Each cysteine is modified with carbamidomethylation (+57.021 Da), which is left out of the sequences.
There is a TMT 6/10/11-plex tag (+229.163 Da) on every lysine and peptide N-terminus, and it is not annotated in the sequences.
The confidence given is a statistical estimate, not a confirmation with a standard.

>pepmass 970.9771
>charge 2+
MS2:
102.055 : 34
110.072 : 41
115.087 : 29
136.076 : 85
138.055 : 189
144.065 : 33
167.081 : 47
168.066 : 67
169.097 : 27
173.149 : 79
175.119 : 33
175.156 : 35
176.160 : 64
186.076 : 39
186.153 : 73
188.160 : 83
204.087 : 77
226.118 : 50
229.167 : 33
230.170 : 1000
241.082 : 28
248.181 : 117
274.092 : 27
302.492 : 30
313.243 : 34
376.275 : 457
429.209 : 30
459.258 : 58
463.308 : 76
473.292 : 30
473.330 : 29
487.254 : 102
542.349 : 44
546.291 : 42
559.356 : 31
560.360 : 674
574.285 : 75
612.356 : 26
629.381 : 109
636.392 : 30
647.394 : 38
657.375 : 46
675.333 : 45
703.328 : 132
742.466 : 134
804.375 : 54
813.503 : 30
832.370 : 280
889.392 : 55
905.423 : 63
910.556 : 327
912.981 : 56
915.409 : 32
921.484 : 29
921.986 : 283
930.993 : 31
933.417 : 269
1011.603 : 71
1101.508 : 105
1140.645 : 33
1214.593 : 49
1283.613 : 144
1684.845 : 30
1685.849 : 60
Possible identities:
- PCSEETPAIS[+79.9663]PSK	very high, 99%
PTMs: phosphorylation on S10 | Formula: C74[13C]8H136N17[15N]2O30PS | Calculated monoisotopic mass: 1939.9368 Da | Precursor mass error: +1.5 ppm | Intensity explained: 72% | Bonds covered: 10 of 12 | Observed mass: 1939.940 Da
Annotation:
102.055 imm E
169.097 internal-PA
230.170 whole tag
376.275 y1
459.258 a2
463.308 y2
487.254 b2
542.349 y3-H2O
546.291 a3
560.360 y3
574.285 b3
629.381 y4-H3PO4
675.333 y10-H2O++
703.328 b4
742.466 y5-H3PO4
804.375 a5
813.503 y6-H3PO4
832.370 b5
905.423 a6
910.556 y7-H3PO4
915.409 b6-H2O
921.986 precursor-H3PO4++
933.417 b6
1011.603 y8-H3PO4
1101.508 b8
1140.645 y9-H3PO4
1214.593 b9
1283.613 b10-H3PO4

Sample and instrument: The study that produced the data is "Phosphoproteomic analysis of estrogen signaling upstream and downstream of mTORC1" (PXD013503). Sample: Homo sapiens. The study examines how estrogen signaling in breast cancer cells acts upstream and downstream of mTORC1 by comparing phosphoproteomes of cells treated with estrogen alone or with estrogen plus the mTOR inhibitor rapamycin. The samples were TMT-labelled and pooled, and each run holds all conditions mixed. Acquisition was done on Q Exactive.